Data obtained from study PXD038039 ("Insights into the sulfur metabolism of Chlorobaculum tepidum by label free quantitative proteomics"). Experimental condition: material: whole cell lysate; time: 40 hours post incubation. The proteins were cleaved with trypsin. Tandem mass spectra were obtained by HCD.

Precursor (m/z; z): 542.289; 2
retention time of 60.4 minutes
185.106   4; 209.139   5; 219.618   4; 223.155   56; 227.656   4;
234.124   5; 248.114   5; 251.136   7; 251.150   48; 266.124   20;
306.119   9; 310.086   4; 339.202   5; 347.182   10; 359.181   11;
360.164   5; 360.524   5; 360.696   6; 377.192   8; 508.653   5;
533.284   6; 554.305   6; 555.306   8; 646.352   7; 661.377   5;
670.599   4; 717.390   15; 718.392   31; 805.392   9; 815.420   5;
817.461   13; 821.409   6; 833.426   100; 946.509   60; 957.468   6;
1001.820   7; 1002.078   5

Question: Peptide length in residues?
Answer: The peptide is 9 residues long.

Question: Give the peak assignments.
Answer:
mz,ion
661.38,y5
718.39,y6
833.43,y7
946.51,y8
251.15,b2
815.42,y7-H2O
223.16,a2
533.28,parent-H2O^2

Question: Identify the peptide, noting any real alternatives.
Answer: HLDGNRKPF
Confidence: 99%
Alternatives: -

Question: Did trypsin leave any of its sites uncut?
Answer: The chain stayed uncut after R6, which makes 1.

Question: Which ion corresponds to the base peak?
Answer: m/z 833.426 is labelled y7, which refers to the last 7 residues (DGNRKPF), charge 1+.

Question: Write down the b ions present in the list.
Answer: b2.

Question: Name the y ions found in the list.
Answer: y5, y6, y7 and y8.